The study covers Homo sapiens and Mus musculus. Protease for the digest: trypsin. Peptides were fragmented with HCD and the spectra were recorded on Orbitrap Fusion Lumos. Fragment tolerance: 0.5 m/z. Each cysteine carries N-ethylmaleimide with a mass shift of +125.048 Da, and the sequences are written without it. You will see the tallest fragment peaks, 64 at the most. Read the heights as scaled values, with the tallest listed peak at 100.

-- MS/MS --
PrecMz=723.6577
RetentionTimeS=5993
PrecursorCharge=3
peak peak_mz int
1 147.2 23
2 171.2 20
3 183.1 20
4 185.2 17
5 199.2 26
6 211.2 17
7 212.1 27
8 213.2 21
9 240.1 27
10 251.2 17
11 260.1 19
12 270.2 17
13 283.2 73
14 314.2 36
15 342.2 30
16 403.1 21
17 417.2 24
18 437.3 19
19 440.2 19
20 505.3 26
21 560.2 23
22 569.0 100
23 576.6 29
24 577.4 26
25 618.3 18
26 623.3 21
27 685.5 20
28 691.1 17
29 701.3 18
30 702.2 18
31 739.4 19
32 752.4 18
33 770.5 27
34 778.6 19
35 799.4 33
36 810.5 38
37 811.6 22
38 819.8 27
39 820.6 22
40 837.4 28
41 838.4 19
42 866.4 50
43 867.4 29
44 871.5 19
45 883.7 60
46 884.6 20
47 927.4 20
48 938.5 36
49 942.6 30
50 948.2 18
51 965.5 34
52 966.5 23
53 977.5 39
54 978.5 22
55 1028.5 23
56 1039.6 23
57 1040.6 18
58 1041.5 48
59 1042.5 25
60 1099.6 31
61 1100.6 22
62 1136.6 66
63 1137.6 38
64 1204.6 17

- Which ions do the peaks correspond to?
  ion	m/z
y1	147.2
y2	260.1
y6	837.4
y8	1041.5
y9	1204.6
y15^2	1028.5
b2	251.2
b3	437.3
b4	623.3
b5	752.4
b6	866.4
b7	965.5
y6+i	838.4
b6+i	867.4
b7+i	966.5
y8+i	1042.5

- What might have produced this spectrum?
  IHWWENVYGFDM[Oxidation]SCIK, probability 99%

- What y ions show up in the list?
  y1, y2, y6, y8, y9 and y15.

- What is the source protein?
  Protein arginine N-methyltransferase 1 (PRMT1, Q99873, Homo sapiens), residues 213 to 228 (shared; other genes: 1).

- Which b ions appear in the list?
  b2, b3, b4, b5, b6 and b7.

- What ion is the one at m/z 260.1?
  Peak m/z 260.1 -> y2: the last 2 residues (IK), charge 1+.